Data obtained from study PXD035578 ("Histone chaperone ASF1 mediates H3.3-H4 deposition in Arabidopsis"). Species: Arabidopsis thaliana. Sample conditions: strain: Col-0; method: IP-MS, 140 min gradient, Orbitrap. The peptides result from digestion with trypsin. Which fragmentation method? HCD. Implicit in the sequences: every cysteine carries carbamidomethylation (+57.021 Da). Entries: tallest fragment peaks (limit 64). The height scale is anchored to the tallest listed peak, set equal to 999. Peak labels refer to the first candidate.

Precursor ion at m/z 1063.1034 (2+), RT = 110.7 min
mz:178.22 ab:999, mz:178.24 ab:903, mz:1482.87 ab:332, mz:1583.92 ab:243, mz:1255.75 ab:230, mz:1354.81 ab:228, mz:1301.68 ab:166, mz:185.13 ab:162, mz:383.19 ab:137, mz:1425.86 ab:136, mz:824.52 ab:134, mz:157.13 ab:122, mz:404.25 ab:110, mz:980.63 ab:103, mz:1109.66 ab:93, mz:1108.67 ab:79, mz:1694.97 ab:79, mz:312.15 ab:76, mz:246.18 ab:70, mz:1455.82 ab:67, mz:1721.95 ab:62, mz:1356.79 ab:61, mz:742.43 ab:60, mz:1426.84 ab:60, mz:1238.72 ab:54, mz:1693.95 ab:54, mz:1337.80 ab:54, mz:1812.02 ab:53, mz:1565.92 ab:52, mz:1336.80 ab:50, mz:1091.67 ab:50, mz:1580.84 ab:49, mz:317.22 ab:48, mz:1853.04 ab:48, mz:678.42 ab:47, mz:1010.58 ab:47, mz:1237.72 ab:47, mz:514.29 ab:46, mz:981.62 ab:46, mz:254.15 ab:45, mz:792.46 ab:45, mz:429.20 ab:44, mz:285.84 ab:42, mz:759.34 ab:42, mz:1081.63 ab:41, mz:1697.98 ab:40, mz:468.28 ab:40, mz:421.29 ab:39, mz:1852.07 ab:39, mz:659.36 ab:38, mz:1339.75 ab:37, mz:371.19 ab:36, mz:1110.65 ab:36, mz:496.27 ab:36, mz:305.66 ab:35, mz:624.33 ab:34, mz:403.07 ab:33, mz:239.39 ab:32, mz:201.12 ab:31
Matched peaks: a2 (157.13), b2 (185.13), int(IS) (201.12), y2 (246.18), y3 (317.22), y4 (404.25), b4 (429.20), y15++ (792.46), y8 (824.52), y9 (980.63), y10 (1108.67), y11-NH3 (1238.72), y11 (1255.75), b12 (1301.68), y12-H2O (1336.80), y12-NH3 (1337.80), y12 (1354.81), y13 (1425.86), y14 (1482.87), y15-H2O (1565.92), y15 (1583.92), a16 (1693.95), b16 (1721.95), y17 (1812.02)
Peptide: ALES[Formyl]LTGAVFQRPPLISAVK (0.80) or ALESLT[Formyl]GAVFQRPPLISAVK (0.05)
Precursor neutral mass: 2124.192 Da